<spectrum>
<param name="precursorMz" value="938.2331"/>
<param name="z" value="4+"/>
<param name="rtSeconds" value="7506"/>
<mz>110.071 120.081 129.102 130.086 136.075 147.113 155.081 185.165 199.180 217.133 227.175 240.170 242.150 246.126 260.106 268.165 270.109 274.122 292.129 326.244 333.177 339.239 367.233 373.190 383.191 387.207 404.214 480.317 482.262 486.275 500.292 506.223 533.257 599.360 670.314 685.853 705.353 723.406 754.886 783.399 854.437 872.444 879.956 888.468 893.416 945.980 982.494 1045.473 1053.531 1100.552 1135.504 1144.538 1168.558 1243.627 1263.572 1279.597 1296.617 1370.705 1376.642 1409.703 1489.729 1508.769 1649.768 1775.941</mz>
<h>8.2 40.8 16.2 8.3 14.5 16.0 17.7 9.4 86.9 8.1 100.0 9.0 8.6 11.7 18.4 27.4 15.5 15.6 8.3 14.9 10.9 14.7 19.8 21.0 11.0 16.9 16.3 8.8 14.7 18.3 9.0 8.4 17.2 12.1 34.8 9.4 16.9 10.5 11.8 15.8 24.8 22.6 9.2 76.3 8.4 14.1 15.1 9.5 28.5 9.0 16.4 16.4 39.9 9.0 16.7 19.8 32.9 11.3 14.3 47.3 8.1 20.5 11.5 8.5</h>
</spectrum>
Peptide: ILVC[Carbamidomethyl]LLQGSRDDVSGFVDPGLVLQDAQALHEAGEK, 99%
PTMs: carbamidomethylation on C4 | Molecular formula: C163H265N45O54S | Share of listed intensity explained: 83% | Cleavages seen: 20 of 34 | Source protein: Annexin A8 (Anxa8, O35640) | Position in protein: 158-192 | Species: Mus musculus | Neutral mass: 3748.903 Da | Order taken from the database: L6-D12, V13-V17, P19-L21, G33-E34
Peak labels: imm(H) (110.071) | imm(F) (120.081) | y1-H2O (129.102) | y1-NH3 (130.086) | y1 (147.113) | PG internal (155.081) | a2 (199.180) | b2 (227.175) | LQ internal (242.150) | C[Carbamidomethyl]L-CO internal (246.126) | VC[Carbamidomethyl] internal (260.106) | PGL internal (268.165) | DPG internal (270.109) | C[Carbamidomethyl]L internal (274.122) | SGF internal (292.129) | b3 (326.244) | y3 (333.177) | PGLV internal (367.233) | LVC[Carbamidomethyl] internal (373.190) | DPGL internal (383.191) | C[Carbamidomethyl]LL internal (387.207) | y4 (404.214) | PGLVL internal (480.317) | b4 (486.275) | y5 (533.257) | b5 (599.360) | y6 (670.314) | b12(2+) (685.853) | y13(2+) (705.353) | y14(2+) (754.886) | y7 (783.399) | y8 (854.437) | b16-NH3(2+) (872.444) | y17-NH3(2+) (879.956) | y17(2+) (888.468) | y18(2+) (945.980) | y9 (982.494) | y10 (1053.531) | y11 (1168.558) | y12-NH3 (1279.597) | y12 (1296.617) | b12 (1370.705) | y13 (1409.703) | y14 (1508.769) | y17 (1775.941)

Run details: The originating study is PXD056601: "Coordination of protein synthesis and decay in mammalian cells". Sample source (organism): Mus musculus. Digested with trypsin. The instrument was Orbitrap Exploris 480, and the fragmentation method was HCD.